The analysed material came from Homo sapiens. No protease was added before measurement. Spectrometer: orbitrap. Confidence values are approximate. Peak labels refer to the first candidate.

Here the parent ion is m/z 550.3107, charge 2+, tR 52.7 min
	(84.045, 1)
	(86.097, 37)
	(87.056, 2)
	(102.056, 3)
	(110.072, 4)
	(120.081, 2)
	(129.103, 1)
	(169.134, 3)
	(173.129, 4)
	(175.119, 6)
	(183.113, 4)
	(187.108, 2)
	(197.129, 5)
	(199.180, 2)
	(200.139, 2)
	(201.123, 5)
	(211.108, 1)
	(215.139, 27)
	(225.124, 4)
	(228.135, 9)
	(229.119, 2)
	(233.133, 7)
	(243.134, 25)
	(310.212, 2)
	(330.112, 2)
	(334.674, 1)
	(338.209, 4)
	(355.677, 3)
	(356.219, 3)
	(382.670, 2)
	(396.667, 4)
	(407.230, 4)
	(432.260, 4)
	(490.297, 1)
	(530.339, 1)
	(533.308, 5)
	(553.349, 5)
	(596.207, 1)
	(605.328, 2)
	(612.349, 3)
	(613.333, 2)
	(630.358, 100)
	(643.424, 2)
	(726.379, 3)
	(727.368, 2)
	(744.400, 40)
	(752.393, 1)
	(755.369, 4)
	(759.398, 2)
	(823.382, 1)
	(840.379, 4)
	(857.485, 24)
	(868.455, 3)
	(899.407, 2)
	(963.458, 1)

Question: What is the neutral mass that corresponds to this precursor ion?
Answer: Neutral mass = 2 × (m/z − 1.00728) = 1098.607 Da.

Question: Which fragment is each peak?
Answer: y1 175.12, y4 432.26, y5 533.31, y6 630.36, y7 744.40, y8 857.49, b2 243.13, b3 356.22, y6-H2O 612.35, y6-NH3 613.33, y7-NH3 727.37, b2-H2O 225.12, b3-H2O 338.21, a1 102.06, a2 215.14, int(TV-CO) 173.13, int(TV-H2O) 183.11, int(LN-CO) 200.14, int(TV) 201.12, int(LN) 228.14, immonium E-H2O 84.05, immonium L/I 86.10, immonium N 87.06

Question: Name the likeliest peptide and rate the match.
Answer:
  ELLNPTGTVR (confidence 99%)

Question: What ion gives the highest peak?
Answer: Identity of m/z 630.358: y6 - the last 6 residues (PTGTVR), charge 1+.

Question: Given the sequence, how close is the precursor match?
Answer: The expected m/z is 550.3089, making the error +3.2 ppm.

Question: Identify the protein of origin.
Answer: Phosphatidylinositol 4,5-bisphosphate 3-kinase catalytic subunit delta isoform (PIK3CD, O00329), residues 451 to 460.